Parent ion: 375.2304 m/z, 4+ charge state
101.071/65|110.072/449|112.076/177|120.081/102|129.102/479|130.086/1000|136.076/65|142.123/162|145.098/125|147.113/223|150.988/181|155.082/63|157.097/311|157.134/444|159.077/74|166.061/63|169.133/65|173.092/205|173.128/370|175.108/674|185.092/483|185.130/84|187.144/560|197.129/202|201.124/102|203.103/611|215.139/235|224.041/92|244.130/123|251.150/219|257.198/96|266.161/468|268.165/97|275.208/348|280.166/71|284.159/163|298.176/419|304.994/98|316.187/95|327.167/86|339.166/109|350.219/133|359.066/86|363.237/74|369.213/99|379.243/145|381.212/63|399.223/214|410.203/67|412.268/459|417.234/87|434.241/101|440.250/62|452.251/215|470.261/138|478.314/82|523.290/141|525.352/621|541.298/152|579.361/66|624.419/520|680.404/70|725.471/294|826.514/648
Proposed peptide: TTLTAAITTVLHKK (0.99)
Mods: none; Formula: C67H120N18O20; Precursor mass error: -0.1 ppm; Backbone bonds with an ion: 10 of 13; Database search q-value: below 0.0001; Organism: Bacillus subtilis; Measured neutral mass: 1496.892 Da
Annotation:
| m/z | ion |
|---|---|
| 147.113 | y1 +K |
| 275.208 | y2 +K |
| 412.268 | y3 +H |
| 525.352 | y4 +L |
| 624.419 | y5 +V |
| 725.471 | y6 +T |
| 363.237 | y6²⁺ |
| 826.514 | y7 +T |
| 203.103 | b2 +TT |
| 316.187 | b3 +L |
| 417.234 | b4 +T |
| 129.102 | y1-H2O |
| 130.086 | y1-NH3 |
| 257.198 | y2-H2O |
| 185.092 | b2-H2O |
| 298.176 | b3-H2O |
| 399.223 | b4-H2O |
| 470.261 | b5-H2O |
| 541.298 | b6-H2O |
| 175.108 | a2 |
| 145.098 | int TA-CO |
| 155.082 | int TA-H2O |
| 157.134 | int AI-CO |
| 173.092 | int TA |
| 173.128 | int TV-CO |
| 185.130 | int AI |
| 187.144 | int TL-CO |
| 197.129 | int TL-H2O |
| 201.124 | int TV |
| 215.139 | int TL |
| 244.130 | int TAA |
| 251.150 | int LH |
| 266.161 | int HK |
| 350.219 | int VLH |
| 379.243 | int LHK |
| 478.314 | int VLHK |
| 110.072 | imm H |

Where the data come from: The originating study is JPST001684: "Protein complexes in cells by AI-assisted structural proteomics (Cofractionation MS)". The sample under study is from Bacillus subtilis subsp. subtilis str. 168. The sample: strain: 168. Protease used: trypsin. Analysis was carried out on Q Exactive.